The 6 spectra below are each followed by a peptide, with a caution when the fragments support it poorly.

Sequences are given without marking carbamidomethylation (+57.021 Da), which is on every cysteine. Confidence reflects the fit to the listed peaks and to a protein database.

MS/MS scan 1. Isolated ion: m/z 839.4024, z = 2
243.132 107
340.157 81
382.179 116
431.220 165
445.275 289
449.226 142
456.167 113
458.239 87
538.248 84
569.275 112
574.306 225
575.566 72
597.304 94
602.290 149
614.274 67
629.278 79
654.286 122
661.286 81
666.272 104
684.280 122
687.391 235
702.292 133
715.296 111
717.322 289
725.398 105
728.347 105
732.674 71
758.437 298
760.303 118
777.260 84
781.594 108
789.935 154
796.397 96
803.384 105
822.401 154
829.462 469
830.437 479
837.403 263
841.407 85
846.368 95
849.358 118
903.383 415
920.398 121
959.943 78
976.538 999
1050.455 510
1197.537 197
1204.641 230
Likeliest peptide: GTADEK(+100.02)FAALEAAGVK, 40%; or none of these, 60%
Observed mass: 1676.790 Da
Peak labels:
| m/z | ion |
|---|---|
| 243.132 | internal LE |
| 445.275 | y5 |
| 456.167 | b5-H2O |
| 574.306 | y6 |
| 684.280 | b6-H2O |
| 687.391 | y7 |
| 702.292 | b6 |
| 758.437 | y8 |
| 829.462 | y9 |
| 849.358 | b7 |
| 903.383 | b8-NH3 |
| 920.398 | b8 |
| 976.538 | y10 |
| 1204.641 | y11 |

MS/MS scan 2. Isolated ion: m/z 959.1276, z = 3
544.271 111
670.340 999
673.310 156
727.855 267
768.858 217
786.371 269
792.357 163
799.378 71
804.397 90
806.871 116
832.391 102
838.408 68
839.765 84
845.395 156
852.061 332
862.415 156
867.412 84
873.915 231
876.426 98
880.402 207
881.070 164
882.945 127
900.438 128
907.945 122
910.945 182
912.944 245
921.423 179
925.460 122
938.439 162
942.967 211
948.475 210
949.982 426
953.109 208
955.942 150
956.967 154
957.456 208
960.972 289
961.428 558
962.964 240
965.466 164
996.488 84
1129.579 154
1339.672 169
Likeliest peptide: VKGLIEEMASAYEDPK(+100.02)EVIEFYSK, 35%; or none of these, 65%
Observed mass: 2874.361 Da
Peak labels:
| m/z | ion |
|---|---|
| 544.271 | y4 |
| 670.340 | y10 2+ |
| 673.310 | y5 |
| 727.855 | y11 2+ |
| 768.858 | b14 2+ |
| 786.371 | y6 |
| 792.357 | y12 2+ |
| 873.915 | y13 2+ |
| 900.438 | y14-H2O 2+ |
| 953.109 | prec-H2O 3+ |
| 996.488 | y8-H2O |
| 1129.579 | b11 |
| 1339.672 | y10 |

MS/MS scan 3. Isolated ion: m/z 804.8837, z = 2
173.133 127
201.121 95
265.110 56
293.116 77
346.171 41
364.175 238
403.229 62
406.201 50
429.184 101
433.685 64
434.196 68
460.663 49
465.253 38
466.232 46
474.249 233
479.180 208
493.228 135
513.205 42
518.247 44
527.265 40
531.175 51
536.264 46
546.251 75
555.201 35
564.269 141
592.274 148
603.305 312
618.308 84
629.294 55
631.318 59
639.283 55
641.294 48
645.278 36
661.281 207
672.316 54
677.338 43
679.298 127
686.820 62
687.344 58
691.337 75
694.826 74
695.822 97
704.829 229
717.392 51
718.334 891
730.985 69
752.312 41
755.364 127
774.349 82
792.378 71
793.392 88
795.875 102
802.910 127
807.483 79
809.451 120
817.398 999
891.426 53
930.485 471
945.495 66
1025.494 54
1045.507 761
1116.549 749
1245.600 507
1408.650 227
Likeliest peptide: SLYEADLVDEAK(+100.02)R, 90%
Calculated mass: 1607.7679 Da | Precursor error: -9.3 ppm | Matched intensity: 70% | Observed mass: 1607.753 Da | Stretches of unproven order: S1-L2, E10-A11, K12-R13
Peak labels:
| m/z | ion |
|---|---|
| 201.121 | b2 |
| 293.116 | internal YE |
| 346.171 | b3-H2O |
| 403.229 | y2 |
| 406.201 | internal LYE |
| 479.180 | internal YEAD |
| 493.228 | b4 |
| 536.264 | a5 |
| 546.251 | b5-H2O |
| 564.269 | b5 |
| 603.305 | y4 |
| 661.281 | b6-H2O |
| 679.298 | b6 |
| 695.822 | y11-H2O 2+ |
| 704.829 | y11 2+ |
| 718.334 | y5 |
| 774.349 | b7-H2O |
| 792.378 | b7 |
| 795.875 | prec-H2O 2+ |
| 817.398 | y6 |
| 891.426 | b8 |
| 930.485 | y7 |
| 1045.507 | y8 |
| 1116.549 | y9 |
| 1245.600 | y10 |
| 1408.650 | y11 |

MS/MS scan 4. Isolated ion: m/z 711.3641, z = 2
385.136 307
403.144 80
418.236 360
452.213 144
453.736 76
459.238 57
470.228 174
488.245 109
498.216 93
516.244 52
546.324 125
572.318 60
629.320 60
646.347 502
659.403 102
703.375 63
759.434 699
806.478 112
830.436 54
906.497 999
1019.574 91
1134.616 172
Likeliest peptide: EGTDLFLK(+100.02)SGVR, 90%
Calculated mass: 1420.7198 Da | Precursor error: -4.3 ppm | Matched intensity: 75% | Observed mass: 1420.714 Da | Stretches of unproven order: E1-T3, S9-R12
Peak labels:
| m/z | ion |
|---|---|
| 385.136 | b4-H2O |
| 403.144 | b4 |
| 418.236 | y4 |
| 498.216 | b5-H2O |
| 629.320 | y5-NH3 |
| 646.347 | y5 |
| 759.434 | y6 |
| 906.497 | y7 |
| 1019.574 | y8 |
| 1134.616 | y9 |

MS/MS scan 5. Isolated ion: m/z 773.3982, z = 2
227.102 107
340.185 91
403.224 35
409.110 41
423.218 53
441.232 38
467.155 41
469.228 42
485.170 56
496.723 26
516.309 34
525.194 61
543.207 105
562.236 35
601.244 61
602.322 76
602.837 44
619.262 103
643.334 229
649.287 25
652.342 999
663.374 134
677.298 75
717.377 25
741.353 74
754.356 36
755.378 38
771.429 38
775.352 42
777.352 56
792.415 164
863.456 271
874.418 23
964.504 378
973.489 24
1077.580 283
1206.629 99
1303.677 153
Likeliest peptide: ELPELTAEFIK(+100.02)R, 90%
Calculated mass: 1544.8086 Da | Precursor error: -17.3 ppm | Matched intensity: 74% | Observed mass: 1544.782 Da | Stretches of unproven order: E1-L2, K11-R12
Peak labels:
| m/z | ion |
|---|---|
| 227.102 | internal PE |
| 340.185 | b3 |
| 403.224 | y2 |
| 423.218 | y6-H2O 2+ |
| 441.232 | a4 |
| 469.228 | b4 |
| 516.309 | y3 |
| 643.334 | y10-H2O 2+ |
| 652.342 | y10 2+ |
| 663.374 | y4 |
| 792.415 | y5 |
| 863.456 | y6 |
| 964.504 | y7 |
| 1077.580 | y8 |
| 1206.629 | y9 |
| 1303.677 | y10 |

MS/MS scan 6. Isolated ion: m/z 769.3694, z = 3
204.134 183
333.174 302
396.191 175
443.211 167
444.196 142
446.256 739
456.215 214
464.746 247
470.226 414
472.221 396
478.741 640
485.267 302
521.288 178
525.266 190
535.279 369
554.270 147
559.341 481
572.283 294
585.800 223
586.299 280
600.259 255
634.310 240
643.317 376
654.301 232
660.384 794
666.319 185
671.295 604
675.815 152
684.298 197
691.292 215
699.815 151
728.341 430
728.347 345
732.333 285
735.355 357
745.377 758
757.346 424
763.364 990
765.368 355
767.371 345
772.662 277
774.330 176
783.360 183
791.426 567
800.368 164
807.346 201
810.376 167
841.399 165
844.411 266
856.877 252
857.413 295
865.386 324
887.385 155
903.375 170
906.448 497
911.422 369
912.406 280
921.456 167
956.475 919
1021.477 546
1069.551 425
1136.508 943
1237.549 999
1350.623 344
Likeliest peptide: VKEQWGK(+100.02)LTDDDMTIIEGK, 90%
Calculated mass: 2305.1148 Da | Precursor error: -12.3 ppm | Matched intensity: 58% | Observed mass: 2305.086 Da | Stretches of unproven order: V1-Q4, W5-K7, G18-K19
Peak labels:
| m/z | ion |
|---|---|
| 204.134 | y2 |
| 333.174 | y3 |
| 446.256 | y4 |
| 470.226 | b7-NH3 2+ |
| 472.221 | internal WGK(+100.02) |
| 478.741 | b7 2+ |
| 485.267 | b4 |
| 535.279 | b8 2+ |
| 559.341 | y5 |
| 572.283 | internal KEQW |
| 585.800 | b9 2+ |
| 586.299 | b9 2+ iso1 |
| 634.310 | b10-H2O 2+ |
| 643.317 | b10 2+ |
| 660.384 | y6 |
| 675.815 | y12 2+ |
| 763.364 | prec-H2O 3+ |
| 791.426 | y7 |
| 865.386 | b14-H2O 2+ |
| 906.448 | y8 |
| 911.422 | y15 2+ |
| 956.475 | b7 |
| 1021.477 | y9 |
| 1069.551 | b8 |
| 1136.508 | y10 |
| 1237.549 | y11 |
| 1350.623 | y12 |

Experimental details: Proteolysis was carried out with trypsin.